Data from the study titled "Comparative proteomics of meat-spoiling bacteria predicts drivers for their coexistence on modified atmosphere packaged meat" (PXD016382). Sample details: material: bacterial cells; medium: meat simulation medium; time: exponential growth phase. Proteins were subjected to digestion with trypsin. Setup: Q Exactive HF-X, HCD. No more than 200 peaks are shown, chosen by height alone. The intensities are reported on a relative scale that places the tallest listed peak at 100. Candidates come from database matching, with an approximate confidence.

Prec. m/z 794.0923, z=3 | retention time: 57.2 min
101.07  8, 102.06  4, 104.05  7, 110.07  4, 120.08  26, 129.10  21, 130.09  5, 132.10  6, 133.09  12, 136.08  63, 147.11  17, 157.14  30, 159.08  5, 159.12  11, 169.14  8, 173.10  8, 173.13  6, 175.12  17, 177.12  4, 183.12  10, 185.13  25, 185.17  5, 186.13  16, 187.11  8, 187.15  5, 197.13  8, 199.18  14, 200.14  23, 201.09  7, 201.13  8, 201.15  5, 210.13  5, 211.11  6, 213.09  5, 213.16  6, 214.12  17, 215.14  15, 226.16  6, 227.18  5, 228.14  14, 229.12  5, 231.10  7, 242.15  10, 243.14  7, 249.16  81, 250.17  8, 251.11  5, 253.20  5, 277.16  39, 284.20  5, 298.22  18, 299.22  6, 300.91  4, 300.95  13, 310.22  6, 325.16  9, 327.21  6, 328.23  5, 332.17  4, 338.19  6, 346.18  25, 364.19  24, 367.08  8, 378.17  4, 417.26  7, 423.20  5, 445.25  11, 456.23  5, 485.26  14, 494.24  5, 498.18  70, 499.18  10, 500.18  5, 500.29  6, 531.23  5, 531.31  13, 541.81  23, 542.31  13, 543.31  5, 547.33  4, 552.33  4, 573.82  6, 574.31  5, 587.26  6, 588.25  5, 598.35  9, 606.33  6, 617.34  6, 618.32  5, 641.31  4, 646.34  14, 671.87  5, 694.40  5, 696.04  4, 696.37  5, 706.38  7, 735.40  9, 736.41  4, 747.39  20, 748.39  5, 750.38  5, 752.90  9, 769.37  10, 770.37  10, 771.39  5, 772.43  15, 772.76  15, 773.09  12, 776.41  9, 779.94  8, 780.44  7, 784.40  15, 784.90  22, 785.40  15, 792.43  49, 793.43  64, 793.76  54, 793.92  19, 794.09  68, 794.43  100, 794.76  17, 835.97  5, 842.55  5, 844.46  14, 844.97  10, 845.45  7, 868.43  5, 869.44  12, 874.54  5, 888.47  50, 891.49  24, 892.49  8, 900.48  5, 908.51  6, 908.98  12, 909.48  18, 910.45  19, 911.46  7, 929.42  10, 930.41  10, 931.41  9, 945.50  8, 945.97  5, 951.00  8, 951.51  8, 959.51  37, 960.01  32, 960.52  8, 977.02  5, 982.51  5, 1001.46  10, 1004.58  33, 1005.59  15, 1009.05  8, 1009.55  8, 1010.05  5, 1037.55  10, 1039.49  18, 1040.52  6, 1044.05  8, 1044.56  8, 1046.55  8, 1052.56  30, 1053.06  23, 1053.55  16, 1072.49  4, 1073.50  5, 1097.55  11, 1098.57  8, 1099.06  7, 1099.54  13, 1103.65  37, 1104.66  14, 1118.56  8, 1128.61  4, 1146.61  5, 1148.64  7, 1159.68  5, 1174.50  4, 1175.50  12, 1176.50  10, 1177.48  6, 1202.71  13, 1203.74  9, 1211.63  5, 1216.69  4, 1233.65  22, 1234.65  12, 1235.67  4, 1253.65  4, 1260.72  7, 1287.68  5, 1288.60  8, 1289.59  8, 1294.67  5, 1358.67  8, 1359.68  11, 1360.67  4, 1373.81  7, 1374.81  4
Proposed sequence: LYSVTEENNQVVLVGHLFYR, probability 0.99
Molecular formula: C109H166N28O32; Monoisotopic mass: 2379.2223 Da; Precursor mass error: +13.8 ppm; Share of listed intensity explained: 35%; Bond coverage: 16 of 19; Residues whose order the peaks leave open: L1-Y2, N8-Q10
Fragment assignments: 175.12: y1, 338.19: y2, 485.26: y3, 598.35: y4, 735.40: y5, 792.43: y6, 891.49: y7, 1004.58: y8, 1103.65: y9, 552.33: y9++, 1202.71: y10, 779.94: y13++, 844.46: y14++, 908.98: y15++, 959.51: y16++, 1009.05: y17++, 1052.56: y18++, 277.16: b2, 364.19: b3, 951.00: y16-NH3++, 1044.05: y18-NH3++, 346.18: b3-H2O, 445.25: b4-H2O, 1358.67: b12-H2O, 249.16: a2, 794.09: p+++, 327.21: int QVV, 101.07: imm(Q), 102.06: imm(E), 110.07: imm(H), 120.08: imm(F), 136.08: imm(Y), 250.17: a2 13C, 736.41: y5 13C, 892.49: y7 13C, 909.48: y15++ 13C, 951.51: y16-NH3++ 13C, 960.01: y16++ 13C, 1005.59: y8 13C, 1009.55: y17++ 13C, 1010.05: y17++ 13C2, 1044.56: y18-NH3++ 13C, 1053.06: y18++ 13C, 1104.66: y9 13C, 1359.68: b12-H2O 13C